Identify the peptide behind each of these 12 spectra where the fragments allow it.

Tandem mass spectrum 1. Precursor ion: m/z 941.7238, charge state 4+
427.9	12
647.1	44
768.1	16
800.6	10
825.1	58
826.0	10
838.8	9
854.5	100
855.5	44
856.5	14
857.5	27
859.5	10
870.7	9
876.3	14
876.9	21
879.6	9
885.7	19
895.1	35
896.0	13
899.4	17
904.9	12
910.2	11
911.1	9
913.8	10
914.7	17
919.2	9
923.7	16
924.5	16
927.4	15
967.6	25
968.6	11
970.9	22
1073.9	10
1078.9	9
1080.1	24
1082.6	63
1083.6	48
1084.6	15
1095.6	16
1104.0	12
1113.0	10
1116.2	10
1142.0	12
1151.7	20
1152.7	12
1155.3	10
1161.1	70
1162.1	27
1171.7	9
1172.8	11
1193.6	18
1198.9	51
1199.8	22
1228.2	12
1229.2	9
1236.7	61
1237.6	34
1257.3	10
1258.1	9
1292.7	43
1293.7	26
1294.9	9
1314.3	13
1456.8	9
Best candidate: AVIGDATEEQHLSLHDNHFDNQPIDLPLDVLLGK
Match confidence: 0.90
Matched peaks:
| m/z | ion |
|---|---|
| 427.9 | y8²⁺ |
| 647.1 | y12²⁺ |
| 768.1 | y14²⁺ |
| 825.1 | b22³⁺ |
| 854.5 | y8 |
| 855.5 | y8 isotope |
| 895.1 | b24³⁺ |
| 967.6 | y9 |
| 968.6 | y9 isotope |
| 1082.6 | y10 |
| 1083.6 | y10 isotope |
| 1161.1 | y31³⁺ |
| 1172.8 | b21²⁺ |
| 1198.9 | y32³⁺ |
| 1236.7 | b22²⁺ |
| 1292.7 | y12 |
| 1293.7 | y12 isotope |

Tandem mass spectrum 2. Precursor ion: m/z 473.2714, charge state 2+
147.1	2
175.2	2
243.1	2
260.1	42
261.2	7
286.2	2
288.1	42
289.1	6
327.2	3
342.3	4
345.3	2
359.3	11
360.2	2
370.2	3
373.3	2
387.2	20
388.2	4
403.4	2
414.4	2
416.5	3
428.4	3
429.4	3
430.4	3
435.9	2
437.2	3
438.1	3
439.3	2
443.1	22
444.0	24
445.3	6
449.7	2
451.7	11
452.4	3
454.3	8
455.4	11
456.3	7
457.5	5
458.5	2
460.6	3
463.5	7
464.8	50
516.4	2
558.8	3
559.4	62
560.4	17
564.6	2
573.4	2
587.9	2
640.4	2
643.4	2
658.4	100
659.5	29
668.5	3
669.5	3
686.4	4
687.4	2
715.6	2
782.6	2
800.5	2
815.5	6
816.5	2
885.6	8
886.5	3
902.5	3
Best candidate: (+26)-NFVDAIIK
Match confidence: 0.85
Matched peaks:
| m/z | ion |
|---|---|
| 147.1 | y1 |
| 243.1 | y2-NH3 |
| 260.1 | y2 or a2 |
| 288.1 | b2 |
| 359.3 | a3 |
| 370.2 | b3-NH3 |
| 373.3 | y3 |
| 387.2 | b3 |
| 388.2 | b3 isotope |
| 559.4 | y5 |
| 560.4 | y5 isotope |
| 573.4 | b5 |
| 658.4 | y6 |
| 659.5 | y6 isotope |
| 669.5 | b6-NH3 |
| 686.4 | b6 |
| 687.4 | b6 isotope |

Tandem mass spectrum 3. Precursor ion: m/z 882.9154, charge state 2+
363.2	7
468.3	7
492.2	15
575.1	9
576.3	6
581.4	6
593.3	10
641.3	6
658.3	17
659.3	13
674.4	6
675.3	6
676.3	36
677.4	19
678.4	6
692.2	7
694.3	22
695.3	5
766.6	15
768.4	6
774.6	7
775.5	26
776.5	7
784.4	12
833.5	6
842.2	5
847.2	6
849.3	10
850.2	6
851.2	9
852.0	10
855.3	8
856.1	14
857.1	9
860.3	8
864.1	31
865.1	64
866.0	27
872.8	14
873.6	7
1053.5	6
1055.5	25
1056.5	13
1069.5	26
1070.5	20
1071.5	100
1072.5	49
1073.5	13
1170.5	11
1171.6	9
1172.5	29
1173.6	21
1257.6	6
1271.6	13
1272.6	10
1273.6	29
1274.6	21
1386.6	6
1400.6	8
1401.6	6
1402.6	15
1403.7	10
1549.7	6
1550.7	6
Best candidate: NTFETTP(ox)DYVLSAYK
Match confidence: 0.50
Matched peaks:
| m/z | ion |
|---|---|
| 468.3 | y4 |
| 492.2 | b4 |
| 575.1 | b5-H2O |
| 581.4 | y5 |
| 593.3 | b5 |
| 676.3 | b6-H2O |
| 677.4 | b6-H2O isotope |
| 694.3 | b6 |
| 695.3 | b6 isotope |
| 766.6 | y13-H2O²⁺ |
| 775.5 | y13²⁺ |
| 1053.5 | y9-H2O |
| 1071.5 | y9 |
| 1072.5 | y9 isotope |
| 1172.5 | y10 |
| 1173.6 | y10 isotope |
| 1273.6 | y11 |
| 1274.6 | y11 isotope |
| 1402.6 | y12 |
| 1403.7 | y12 isotope |
| 1549.7 | y13 |
| 1550.7 | y13 isotope |

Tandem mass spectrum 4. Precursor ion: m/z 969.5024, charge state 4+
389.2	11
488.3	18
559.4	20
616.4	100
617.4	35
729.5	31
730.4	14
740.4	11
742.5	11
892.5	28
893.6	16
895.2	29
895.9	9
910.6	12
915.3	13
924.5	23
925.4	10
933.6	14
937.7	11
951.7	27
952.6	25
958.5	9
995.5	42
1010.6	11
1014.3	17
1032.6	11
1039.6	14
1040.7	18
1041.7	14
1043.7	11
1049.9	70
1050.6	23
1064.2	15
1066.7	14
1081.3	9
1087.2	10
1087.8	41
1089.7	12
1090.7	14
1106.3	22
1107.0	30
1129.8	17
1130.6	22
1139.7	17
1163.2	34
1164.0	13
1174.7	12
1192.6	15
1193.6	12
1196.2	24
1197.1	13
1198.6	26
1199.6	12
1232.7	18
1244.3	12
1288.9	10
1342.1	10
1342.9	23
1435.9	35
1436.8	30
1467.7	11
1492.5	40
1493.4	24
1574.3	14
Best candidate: LVTYQTDAN(deam)GQPVNQILVEAATDIGKELYLGAVVDR
Match confidence: 0.30
Next best: LVTYQ(deam)TDANGQPVNQILVEAATDIGKELYLGAVVDR (0.25)
Matched peaks for the first candidate:
| m/z | ion |
|---|---|
| 389.2 | y3 |
| 488.3 | y4 |
| 559.4 | y5 |
| 616.4 | y6 |
| 617.4 | y6 isotope |
| 729.5 | y7 |
| 730.4 | y7 isotope |
| 892.5 | y8 or b8 |
| 995.5 | y28³⁺ |
| 1066.7 | y20²⁺ |
| 1174.7 | b11-H2O |
| 1192.6 | b11 |
| 1193.6 | b11 isotope |
| 1244.3 | y23²⁺ |
| 1435.9 | b27²⁺ |
| 1492.5 | y28²⁺ or b28²⁺ |

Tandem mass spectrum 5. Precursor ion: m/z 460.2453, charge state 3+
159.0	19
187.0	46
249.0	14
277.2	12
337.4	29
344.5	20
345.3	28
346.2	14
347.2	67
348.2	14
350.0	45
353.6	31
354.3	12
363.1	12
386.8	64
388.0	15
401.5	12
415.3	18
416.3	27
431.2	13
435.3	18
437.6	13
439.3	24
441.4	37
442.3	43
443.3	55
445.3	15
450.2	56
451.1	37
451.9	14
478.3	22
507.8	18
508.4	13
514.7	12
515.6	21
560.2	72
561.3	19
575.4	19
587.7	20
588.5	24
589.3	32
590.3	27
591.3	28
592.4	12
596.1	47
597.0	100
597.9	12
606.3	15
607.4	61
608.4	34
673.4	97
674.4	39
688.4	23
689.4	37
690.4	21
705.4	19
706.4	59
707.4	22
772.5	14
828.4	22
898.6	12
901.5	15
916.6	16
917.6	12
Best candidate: GEYLPLVELW(diox)K
Match confidence: 0.60
Next best: GEYLPIVELW(diox)K (0.25)
Matched peaks for the first candidate:
| m/z | ion |
|---|---|
| 159.0 | a2 |
| 187.0 | b2 |
| 337.4 | b6²⁺ |
| 347.2 | y2-H2O |
| 350.0 | b3 |
| 353.6 | y5²⁺ |
| 386.8 | b7²⁺ |
| 442.3 | b8-H2O²⁺ |
| 445.3 | b4-H2O |
| 478.3 | y3 |
| 507.8 | b9²⁺ |
| 515.6 | y8²⁺ |
| 560.2 | b5 |
| 561.3 | b5 isotope |
| 597.0 | y9²⁺ |
| 607.4 | y4 |
| 673.4 | b6 |
| 674.4 | b6 isotope |
| 706.4 | y5 |
| 707.4 | y5 isotope |
| 772.5 | b7 |
| 901.5 | b8 |
| 916.6 | y7 |

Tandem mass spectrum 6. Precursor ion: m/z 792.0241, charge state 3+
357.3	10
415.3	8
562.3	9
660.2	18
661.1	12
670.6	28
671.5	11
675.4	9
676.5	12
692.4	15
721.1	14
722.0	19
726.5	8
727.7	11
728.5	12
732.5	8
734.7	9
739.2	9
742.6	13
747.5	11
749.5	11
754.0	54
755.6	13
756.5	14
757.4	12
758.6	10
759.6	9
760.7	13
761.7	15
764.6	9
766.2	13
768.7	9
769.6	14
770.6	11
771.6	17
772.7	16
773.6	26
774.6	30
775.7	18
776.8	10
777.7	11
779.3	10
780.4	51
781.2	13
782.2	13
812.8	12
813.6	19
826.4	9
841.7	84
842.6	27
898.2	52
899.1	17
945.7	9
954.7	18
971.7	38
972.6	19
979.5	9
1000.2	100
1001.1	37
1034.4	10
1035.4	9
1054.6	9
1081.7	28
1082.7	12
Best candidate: NPYGFIGGIDAHC(cam)FEEDYLR at M+1
Match confidence: 0.90
Matched peaks:
| m/z | ion |
|---|---|
| 670.6 | y10²⁺ |
| 692.4 | b6 |
| 727.7 | y11²⁺ |
| 754.0 | y19³⁺ |
| 812.8 | y13²⁺ |
| 841.7 | y14²⁺ |
| 898.2 | y15²⁺ |
| 971.7 | y16²⁺ or y7 |
| 1000.2 | y17²⁺ |
| 1034.4 | b10 or b18-H2O²⁺ |
| 1081.7 | y18²⁺ |

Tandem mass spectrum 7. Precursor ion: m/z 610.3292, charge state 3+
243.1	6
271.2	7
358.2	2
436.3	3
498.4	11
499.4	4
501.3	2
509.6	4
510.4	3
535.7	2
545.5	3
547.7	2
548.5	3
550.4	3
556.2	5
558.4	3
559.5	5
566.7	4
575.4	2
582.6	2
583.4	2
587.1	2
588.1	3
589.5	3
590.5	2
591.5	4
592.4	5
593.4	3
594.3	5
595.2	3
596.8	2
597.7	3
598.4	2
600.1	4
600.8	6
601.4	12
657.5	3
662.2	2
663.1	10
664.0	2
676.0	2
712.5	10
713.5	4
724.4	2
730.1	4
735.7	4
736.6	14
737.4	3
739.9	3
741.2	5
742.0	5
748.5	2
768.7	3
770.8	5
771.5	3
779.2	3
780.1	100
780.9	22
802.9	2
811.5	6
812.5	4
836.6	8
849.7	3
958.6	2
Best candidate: (+26)-MLSFGGDHFVTLPLLR
Match confidence: 0.80
Matched peaks:
| m/z | ion |
|---|---|
| 358.2 | b3 |
| 498.4 | y4 |
| 499.4 | y4 isotope |
| 663.1 | y12²⁺ |
| 712.5 | y6 |
| 713.5 | y6 isotope |
| 736.6 | y13²⁺ |
| 780.1 | y14²⁺ |
| 811.5 | y7 |
| 812.5 | y7 isotope |
| 836.6 | y15²⁺ |
| 958.6 | y8 |

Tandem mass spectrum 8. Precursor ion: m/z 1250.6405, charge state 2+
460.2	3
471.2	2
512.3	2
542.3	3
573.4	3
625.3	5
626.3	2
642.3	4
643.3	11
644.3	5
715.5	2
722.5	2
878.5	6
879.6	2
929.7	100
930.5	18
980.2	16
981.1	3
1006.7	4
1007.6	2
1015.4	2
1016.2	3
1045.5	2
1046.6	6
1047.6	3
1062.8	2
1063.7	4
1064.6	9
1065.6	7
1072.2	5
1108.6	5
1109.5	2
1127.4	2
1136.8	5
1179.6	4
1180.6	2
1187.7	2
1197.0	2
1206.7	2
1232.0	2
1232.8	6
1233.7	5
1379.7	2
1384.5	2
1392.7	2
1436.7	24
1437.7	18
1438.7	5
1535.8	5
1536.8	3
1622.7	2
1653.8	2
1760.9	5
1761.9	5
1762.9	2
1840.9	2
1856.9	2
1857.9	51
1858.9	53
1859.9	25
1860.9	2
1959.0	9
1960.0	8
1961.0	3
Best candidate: DIQ(deam)LATPPQVGEAATEYAALAELK
Match confidence: 0.95
Matched peaks:
| m/z | ion |
|---|---|
| 460.2 | y4 |
| 471.2 | b4 |
| 542.3 | b5 |
| 573.4 | y5 |
| 625.3 | b6-H2O |
| 643.3 | b6 |
| 644.3 | y6 |
| 715.5 | y7 |
| 878.5 | y8 |
| 879.6 | y8 isotope |
| 929.7 | y18²⁺ |
| 980.2 | y19²⁺ |
| 1046.6 | b10-H2O |
| 1064.6 | b10 |
| 1065.6 | b10 isotope |
| 1072.2 | y21²⁺ |
| 1108.6 | y10 |
| 1109.5 | y10 isotope |
| 1136.8 | y22²⁺ |
| 1179.6 | y11 |
| 1180.6 | y11 isotope |
| 1379.7 | y13 |
| 1392.7 | b14 |
| 1436.7 | y14 |
| 1437.7 | y14 isotope |
| 1535.8 | y15 |
| 1536.8 | y15 isotope |
| 1760.9 | y17 |
| 1761.9 | y17 isotope |
| 1856.9 | b18 |
| 1857.9 | y18 |
| 1858.9 | y18 isotope |
| 1959.0 | y19 |
| 1960.0 | y19 isotope |

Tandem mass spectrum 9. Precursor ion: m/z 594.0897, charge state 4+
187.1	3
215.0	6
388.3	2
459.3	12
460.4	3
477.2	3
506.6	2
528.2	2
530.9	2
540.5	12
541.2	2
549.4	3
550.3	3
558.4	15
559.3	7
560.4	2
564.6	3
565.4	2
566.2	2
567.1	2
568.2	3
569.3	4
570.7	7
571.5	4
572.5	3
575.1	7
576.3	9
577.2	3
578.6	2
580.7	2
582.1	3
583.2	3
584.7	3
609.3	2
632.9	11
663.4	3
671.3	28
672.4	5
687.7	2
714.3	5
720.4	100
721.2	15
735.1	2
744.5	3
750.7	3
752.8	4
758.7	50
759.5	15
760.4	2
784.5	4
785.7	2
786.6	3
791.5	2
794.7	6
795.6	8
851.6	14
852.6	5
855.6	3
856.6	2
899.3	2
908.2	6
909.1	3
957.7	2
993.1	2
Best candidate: WGVGKPLYQDLISRTKAALQK at M+1
Match confidence: 0.40
Matched peaks:
| m/z | ion |
|---|---|
| 388.3 | y3 |
| 459.3 | y4 |
| 460.4 | y4 isotope |
| 528.2 | b5 |
| 558.4 | y10²⁺ |
| 632.9 | b17-H2O³⁺ |
| 720.4 | b7-H2O or b13-H2O²⁺ |
| 957.7 | b17²⁺ |
| 993.1 | b18²⁺ |

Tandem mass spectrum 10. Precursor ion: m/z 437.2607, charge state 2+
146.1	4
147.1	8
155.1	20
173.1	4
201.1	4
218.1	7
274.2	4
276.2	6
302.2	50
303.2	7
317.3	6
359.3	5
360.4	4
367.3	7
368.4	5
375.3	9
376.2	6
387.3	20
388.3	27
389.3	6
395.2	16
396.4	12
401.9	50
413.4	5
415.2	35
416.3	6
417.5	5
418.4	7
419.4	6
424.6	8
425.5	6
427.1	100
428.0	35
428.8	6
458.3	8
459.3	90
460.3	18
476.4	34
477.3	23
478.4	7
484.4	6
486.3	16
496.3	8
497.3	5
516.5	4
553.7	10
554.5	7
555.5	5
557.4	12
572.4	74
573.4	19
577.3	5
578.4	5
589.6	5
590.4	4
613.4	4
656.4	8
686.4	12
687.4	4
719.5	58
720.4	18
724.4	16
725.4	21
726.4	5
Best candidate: (+26)-AGFLAAVAK
Match confidence: 0.85
Matched peaks:
| m/z | ion |
|---|---|
| 147.1 | y1 |
| 155.1 | b2 |
| 201.1 | y2-NH3 |
| 218.1 | y2 |
| 274.2 | a3 |
| 302.2 | b3 |
| 317.3 | y3 |
| 387.3 | a4 |
| 388.3 | y4 |
| 389.3 | y4 isotope |
| 415.2 | b4 |
| 416.3 | b4 isotope |
| 458.3 | a5 |
| 459.3 | y5 |
| 460.3 | y5 isotope |
| 486.3 | b5 |
| 557.4 | b6 |
| 572.4 | y6 |
| 573.4 | y6 isotope |
| 656.4 | b7 |
| 719.5 | y7 |
| 720.4 | y7 isotope |

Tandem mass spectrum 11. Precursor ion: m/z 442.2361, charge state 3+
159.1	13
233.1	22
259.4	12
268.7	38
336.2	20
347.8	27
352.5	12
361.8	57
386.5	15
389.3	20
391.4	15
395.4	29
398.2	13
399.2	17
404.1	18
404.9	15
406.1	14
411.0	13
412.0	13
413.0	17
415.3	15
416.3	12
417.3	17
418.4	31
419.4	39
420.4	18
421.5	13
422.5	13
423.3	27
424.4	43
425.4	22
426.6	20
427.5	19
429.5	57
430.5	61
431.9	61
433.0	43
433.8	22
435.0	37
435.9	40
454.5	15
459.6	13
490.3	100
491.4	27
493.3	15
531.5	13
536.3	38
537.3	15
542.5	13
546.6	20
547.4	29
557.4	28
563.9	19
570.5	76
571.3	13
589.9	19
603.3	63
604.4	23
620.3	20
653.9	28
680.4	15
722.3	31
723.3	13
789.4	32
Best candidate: (ac)-RHEAWITLEK
Match confidence: 0.80
Matched peaks:
| m/z | ion |
|---|---|
| 159.1 | imm(W) |
| 233.1 | b3²⁺ |
| 268.7 | b4²⁺ |
| 336.2 | b2 |
| 361.8 | b5²⁺ |
| 389.3 | y3 |
| 395.4 | y6²⁺ |
| 418.4 | b6²⁺ |
| 490.3 | y4 |
| 491.4 | y4 isotope |
| 536.3 | b4 |
| 537.3 | b4 isotope |
| 563.9 | y9²⁺ |
| 589.9 | b9²⁺ |
| 603.3 | y5 |
| 604.4 | y5 isotope |
| 722.3 | b5 |
| 723.3 | b5 isotope |
| 789.4 | y6 |

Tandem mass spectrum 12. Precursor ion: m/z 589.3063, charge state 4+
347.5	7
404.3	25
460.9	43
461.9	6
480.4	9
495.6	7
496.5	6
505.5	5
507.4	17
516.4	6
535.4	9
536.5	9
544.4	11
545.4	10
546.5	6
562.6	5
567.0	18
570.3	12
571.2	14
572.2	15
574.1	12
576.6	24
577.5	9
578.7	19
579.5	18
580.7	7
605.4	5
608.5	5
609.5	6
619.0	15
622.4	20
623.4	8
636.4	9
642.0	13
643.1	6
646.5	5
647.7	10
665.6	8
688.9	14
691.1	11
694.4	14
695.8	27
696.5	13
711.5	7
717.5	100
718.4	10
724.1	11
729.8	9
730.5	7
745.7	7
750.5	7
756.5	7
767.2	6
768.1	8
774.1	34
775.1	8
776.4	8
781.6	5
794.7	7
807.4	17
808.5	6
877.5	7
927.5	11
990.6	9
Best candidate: HEEVQALLGDAGIIADQDRFR at M+1
Match confidence: 0.90
Matched peaks:
| m/z | ion |
|---|---|
| 404.3 | b7²⁺ |
| 460.9 | b8²⁺ |
| 688.9 | y12²⁺ |
| 694.4 | b6 |
| 717.5 | y13²⁺ |
| 724.1 | b14²⁺ |
| 774.1 | y14²⁺ |
| 807.4 | b7 |
| 808.5 | b7 isotope |

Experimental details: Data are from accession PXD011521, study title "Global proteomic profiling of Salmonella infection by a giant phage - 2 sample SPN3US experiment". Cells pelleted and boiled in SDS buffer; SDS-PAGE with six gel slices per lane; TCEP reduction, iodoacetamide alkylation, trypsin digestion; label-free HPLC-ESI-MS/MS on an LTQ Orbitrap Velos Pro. Protease: trypsin. MS instrument: LTQ Orbitrap Velos. The fragment scans are low resolution (about ±0.5 m/z).